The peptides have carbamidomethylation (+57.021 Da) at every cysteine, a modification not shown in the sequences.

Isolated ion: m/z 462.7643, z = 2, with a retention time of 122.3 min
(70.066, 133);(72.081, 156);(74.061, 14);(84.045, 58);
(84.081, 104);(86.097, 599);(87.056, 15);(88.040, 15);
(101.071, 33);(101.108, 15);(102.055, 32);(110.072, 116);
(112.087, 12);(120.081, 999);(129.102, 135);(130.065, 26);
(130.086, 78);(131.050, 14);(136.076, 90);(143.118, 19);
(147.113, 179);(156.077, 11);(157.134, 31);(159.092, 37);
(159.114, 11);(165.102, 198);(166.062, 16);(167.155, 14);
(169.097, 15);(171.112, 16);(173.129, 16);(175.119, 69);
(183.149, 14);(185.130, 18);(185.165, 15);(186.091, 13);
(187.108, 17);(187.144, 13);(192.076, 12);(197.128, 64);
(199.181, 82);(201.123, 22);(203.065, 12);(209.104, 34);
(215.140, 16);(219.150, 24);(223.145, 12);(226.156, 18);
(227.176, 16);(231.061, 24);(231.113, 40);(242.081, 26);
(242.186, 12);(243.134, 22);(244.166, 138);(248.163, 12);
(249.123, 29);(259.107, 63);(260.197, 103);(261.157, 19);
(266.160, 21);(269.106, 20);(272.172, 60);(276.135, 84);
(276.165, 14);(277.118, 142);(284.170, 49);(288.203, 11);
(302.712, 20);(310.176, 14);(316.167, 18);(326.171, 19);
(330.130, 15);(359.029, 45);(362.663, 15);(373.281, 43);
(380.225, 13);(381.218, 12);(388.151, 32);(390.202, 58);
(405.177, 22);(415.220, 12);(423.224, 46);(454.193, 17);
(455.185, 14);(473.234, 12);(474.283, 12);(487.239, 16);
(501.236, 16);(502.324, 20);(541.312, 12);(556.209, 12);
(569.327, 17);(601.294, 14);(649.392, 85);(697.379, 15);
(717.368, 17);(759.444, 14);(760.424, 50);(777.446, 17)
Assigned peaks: 120.08: imm. F; 86.10: imm. L/I; 147.11: y1; 277.12: int(FE); 129.10: y1-18; 84.08: imm. K-17; 260.20: y2; 649.39: y5; 276.14: b2; 199.18: int(IL-28); 130.09: y1-17; 259.11: b2-17; 84.05: imm. E-18; 390.20: int(FEI); 760.42: y6-17; 373.28: y3; 101.07: imm. Q; 102.06: imm. E; 249.12: int(FE-28); 405.18: int(QFE); 243.13: int(EI); 502.32: y4; 777.45: y6; 227.18: int(IL); 215.14: int(EI-28); 101.11: imm. K; 759.44: y6-18; 380.23: y6-18^2; 242.19: y2-18
Top hit: FQFEILK
How sure: very strong
Next best: none
Calculated monoisotopic mass: 923.5117 Da
Source protein: Uncharacterized protein ZK632.2 (ZK632.2, P34648)
Residues: 83-89
Taxon: Caenorhabditis elegans
Measured neutral mass: 923.514 Da
Stretches of unproven order: none

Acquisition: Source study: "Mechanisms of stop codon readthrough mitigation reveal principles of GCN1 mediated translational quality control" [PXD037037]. Organisms in this study: Caenorhabditis elegans and Homo sapiens. Protease for the digest: trypsin. Fragmentation was carried out by HCD, with Q Exactive HF as the instrument.